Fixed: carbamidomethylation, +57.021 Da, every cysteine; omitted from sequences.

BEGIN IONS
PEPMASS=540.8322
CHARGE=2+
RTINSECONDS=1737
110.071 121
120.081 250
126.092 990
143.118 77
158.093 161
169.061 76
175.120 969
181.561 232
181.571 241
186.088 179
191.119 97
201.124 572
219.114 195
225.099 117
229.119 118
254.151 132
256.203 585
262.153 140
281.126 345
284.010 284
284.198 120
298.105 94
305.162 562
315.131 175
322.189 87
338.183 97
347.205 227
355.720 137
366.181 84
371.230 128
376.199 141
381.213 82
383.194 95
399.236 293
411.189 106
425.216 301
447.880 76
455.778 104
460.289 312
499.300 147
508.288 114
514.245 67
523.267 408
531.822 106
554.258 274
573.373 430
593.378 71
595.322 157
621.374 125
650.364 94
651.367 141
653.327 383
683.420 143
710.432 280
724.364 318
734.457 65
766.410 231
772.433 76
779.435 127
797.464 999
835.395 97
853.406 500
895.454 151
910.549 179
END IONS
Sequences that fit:
1. K[+42.0106]LSHLIATR	99%
PTMs: acetylation on K1 | Formula: C48H85N15O13 | Theoretical neutral mass: 1079.6451 Da | Error: +4.4 ppm | Explained intensity: 45% | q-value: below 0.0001 | From protein: Initiation-specific alpha-1,6-mannosyltransferase (OCH1, P31755) | Protein positions: 4-12
What each peak is: 110.071 (Imm-H), 126.092 (Imm-K(ac)-NH3), 143.118 (a1), 158.093 (y1-NH3), 175.120 (y1), 256.203 (a2), 284.198 (b2), 338.183 (internal LSH), 347.205 (y3), 355.720 (y6(2+)), 371.230 (b3), 399.236 (y7(2+)), 455.778 (y8(2+)), 460.289 (y4), 508.288 (b4), 531.822 (p-H2O(2+)), 573.373 (y5), 593.378 (a5), 621.374 (b5), 710.432 (y6), 734.457 (b6), 797.464 (y7), 910.549 (y8)

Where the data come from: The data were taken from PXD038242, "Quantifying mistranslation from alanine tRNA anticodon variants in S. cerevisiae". The sample originates from Saccharomyces cerevisiae. The sample: material: cells; medium: medium lacking leucine and uracil. For digestion, trypsin was used. Mass spectrometer Orbitrap Eclipse, fragmentation HCD.